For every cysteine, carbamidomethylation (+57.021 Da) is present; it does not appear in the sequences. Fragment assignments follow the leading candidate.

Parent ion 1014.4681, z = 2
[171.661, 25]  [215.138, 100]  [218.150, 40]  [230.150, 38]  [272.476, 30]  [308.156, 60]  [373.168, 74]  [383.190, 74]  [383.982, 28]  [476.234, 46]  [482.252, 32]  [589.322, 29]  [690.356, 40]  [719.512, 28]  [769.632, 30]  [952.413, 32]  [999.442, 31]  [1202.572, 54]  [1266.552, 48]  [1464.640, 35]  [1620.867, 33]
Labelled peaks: 218.150 = y2+, 476.234 = y4+, 589.322 = y5+, 690.356 = y6+, 952.413 = y8+, 1266.552 = y10+, 383.190 = b4-H2O+, 482.252 = b5-H2O+, 215.138 = a2+, 373.168 = int TGVD
Call: EITGVDFWQDM(+15.99)TLEEAK (prob. 90%)
Molecular formula: C89H134N20O32S | Monoisotopic mass: 2026.9194 Da | Precursor mass error: +1.1 ppm | Intensity explained: 57% | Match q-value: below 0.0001 | Precursor neutral mass: 2026.922 Da

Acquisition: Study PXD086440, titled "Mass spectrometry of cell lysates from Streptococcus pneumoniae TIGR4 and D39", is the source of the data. Organisms in this study: Streptococcus pneumoniae TIGR4 and Streptococcus pneumoniae D39. Recorded for this sample: strain: D39; genotype: wild type; material: cell lysate; extract: size-exclusion fractions 4-5, >10 kDa, SDS-PAGE band. Proteins were cut into peptides with trypsin. Instrument of acquisition: Q Exactive HF.